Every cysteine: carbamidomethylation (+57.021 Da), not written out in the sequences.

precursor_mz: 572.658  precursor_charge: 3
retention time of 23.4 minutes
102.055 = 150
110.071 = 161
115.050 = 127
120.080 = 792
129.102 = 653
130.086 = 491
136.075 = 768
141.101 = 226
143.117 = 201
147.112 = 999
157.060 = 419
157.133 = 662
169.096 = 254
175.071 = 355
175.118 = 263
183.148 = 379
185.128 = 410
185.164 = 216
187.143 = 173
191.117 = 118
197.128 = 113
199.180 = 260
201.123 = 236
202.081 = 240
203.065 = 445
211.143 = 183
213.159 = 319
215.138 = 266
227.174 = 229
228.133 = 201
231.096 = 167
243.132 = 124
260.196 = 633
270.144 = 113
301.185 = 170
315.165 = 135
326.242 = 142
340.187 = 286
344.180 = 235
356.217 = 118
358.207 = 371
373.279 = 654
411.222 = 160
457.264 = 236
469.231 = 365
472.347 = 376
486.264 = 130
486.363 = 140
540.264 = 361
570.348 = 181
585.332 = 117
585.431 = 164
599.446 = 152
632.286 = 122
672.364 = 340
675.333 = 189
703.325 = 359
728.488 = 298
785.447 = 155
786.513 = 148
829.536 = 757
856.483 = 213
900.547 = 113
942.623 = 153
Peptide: APIEEYLNSNIVLLK
Match confidence: secure, 99%
Mods: none | Intensity explained: 40% | Backbone bonds with an ion: 10 of 14 | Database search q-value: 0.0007 | Neutral mass: 1714.952 Da | Order taken from the database: A1-P2, I3-E4, N8-N10
Fragment annotation: 147.11 -> y1 | 136.08 -> imm Y | 373.28 -> y3 | 129.10 -> y1-18 | 260.20 -> y2 | 130.09 -> y1-17 | 472.35 -> y4 | 540.26 -> b5 | 703.33 -> b6 | 340.19 -> internal-PIE | 169.10 -> b2 | 141.10 -> a2 | 675.33 -> a6 | 187.14 -> y3^2 | 585.43 -> y5 | 411.22 -> b4 | 102.06 -> imm E | 326.24 -> internal-IVL | 315.17 -> internal-LNS | 632.29 -> internal-PIEEY | 900.55 -> y8

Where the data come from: Proteolysis was carried out with trypsin. The instrument was Q Exactive HF, and the fragmentation method was HCD.